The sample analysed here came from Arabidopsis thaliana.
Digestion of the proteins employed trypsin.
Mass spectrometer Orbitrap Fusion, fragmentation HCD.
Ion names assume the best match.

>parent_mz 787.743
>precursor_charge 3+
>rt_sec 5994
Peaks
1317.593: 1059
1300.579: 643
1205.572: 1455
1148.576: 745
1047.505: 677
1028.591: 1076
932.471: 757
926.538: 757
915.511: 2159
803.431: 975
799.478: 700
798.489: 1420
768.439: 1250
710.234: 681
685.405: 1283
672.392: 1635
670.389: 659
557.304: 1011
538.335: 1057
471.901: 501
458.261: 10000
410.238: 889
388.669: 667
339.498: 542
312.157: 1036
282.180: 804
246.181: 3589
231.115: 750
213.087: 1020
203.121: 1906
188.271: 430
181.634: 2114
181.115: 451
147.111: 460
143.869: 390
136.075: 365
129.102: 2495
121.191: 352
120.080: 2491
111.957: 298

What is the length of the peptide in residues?
21 residues in total.

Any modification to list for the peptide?
No reportable modification.

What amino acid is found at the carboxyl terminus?
Lysine (K).

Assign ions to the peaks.
y1 +K at 147.111 | y2 +V at 246.181 | y4 +PD at 458.261 | y6 +TI at 672.392 | y7 +M at 803.431 | y8 +E at 932.471 | y9 +D at 1047.505 | y11 +GT at 1205.572 | b2 +MV at 231.115 | b7 at 768.439 | b8 +F at 915.511 | b9 +I at 1028.591 | y1-H2O at 129.102 | a2 at 203.121 | internal-PD at 213.087 | internal-PAL at 282.180 | internal-PDV at 312.157 | internal-PALQ at 410.238 | internal-PALQF at 557.304 | internal-PALQFI at 670.389 | imm(F) at 120.080

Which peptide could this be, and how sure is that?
{"MVKPALQFIQGTDEMTIPDVK": "very strong"}

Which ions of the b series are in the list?
b2, b7, b8 and b9.

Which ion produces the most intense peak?
The signal at m/z 458.261 is annotated y4: the last 4 residues (PDVK), charge 1+.

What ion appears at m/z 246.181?
The signal at m/z 246.181 is annotated y2: the last 2 residues (VK), charge 1+.

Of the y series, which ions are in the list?
y1, y2, y4, y6, y7, y8, y9 and y11.